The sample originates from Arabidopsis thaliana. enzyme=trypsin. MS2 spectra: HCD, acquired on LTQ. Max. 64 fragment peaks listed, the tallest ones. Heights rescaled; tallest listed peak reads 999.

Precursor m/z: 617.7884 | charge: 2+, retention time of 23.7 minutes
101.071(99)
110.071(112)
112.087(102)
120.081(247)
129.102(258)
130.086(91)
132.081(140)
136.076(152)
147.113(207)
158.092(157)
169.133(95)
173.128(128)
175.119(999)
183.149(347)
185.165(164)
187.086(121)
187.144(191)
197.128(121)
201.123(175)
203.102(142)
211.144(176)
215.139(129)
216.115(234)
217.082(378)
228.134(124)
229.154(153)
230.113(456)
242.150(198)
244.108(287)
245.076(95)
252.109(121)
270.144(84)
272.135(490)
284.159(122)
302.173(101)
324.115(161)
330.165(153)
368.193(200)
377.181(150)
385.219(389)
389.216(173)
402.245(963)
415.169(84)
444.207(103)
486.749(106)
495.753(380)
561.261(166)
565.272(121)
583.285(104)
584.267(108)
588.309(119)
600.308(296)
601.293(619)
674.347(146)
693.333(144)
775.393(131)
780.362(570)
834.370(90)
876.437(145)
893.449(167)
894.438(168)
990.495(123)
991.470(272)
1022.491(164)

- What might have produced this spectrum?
  EDPLSQENFR
ID confidence: secure, 99%
Close rivals: -

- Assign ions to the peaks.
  {"immonium Q": 101.071, "immonium R-NH3": 112.087, "immonium F": 120.081, "y1-NH3": 158.092, "y1": 175.119, "a2": 217.082, "b2": 245.076, "b3-H2O": 324.115, "y8-H2O(2+)": 486.749, "y8(2+)": 495.753, "y4": 565.272, "y5": 693.333, "y6": 780.362, "y7": 893.449, "y8": 990.495}

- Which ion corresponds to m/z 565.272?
  m/z 565.272 = y4; the last 4 residues (ENFR), charge 1+.

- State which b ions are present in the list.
  b2.

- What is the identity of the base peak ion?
  m/z 175.119 is y1: the last residue (R), charge 1+.